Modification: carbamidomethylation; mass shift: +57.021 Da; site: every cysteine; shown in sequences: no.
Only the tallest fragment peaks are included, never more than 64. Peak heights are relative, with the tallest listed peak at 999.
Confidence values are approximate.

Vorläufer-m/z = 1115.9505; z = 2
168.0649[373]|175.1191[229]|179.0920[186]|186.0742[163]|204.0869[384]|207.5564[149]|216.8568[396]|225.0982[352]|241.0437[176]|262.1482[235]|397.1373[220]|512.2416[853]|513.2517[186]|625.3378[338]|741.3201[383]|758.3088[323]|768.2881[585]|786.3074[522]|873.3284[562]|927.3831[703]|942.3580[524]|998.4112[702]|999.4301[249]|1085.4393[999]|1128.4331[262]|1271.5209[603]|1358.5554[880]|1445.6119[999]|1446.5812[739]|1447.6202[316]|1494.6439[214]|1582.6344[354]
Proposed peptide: [Gln->pyro-Glu]-QESSFSHSSWSAGENDSYSR [0.99]
Mods: cyclisation to pyroglutamate on the N-terminus | Theoretical neutral mass: 2229.8835 Da | Error: +1.3 ppm | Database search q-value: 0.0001 | Protein match: Hornerin (HRNR, Q86YZ3) | Order not shown by the fragments: Q1-S6, G13-E14, N15-D16, S17-Y18
What each peak is: 175.1191 [y1] | 225.0982 [SH internal] | 262.1482 [y2] | 397.1373 [b4-H2O] | 512.2416 [y4] | 741.3201 [y6] | 758.3088 [a7] | 768.2881 [b7-H2O] | 786.3074 [b7] | 873.3284 [b8] | 927.3831 [y8] | 942.3580 [b9-H2O] | 998.4112 [y9] | 1085.4393 [y10] | 1128.4331 [b10-H2O] | 1271.5209 [y11] | 1358.5554 [y12] | 1445.6119 [y13] | 1582.6344 [y14]

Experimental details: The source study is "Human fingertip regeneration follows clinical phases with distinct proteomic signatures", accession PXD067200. Taxonomy: Homo sapiens. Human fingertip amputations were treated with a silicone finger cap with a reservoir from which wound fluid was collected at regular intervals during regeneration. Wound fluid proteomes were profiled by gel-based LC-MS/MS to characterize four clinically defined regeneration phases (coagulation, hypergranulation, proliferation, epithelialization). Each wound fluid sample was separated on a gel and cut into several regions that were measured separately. Sample conditions: material: wound fluid; clinical group: fingertip amputation wound; treatment: silicone finger cap. Digest: trypsin. Instrument for these spectra: Q Exactive HF.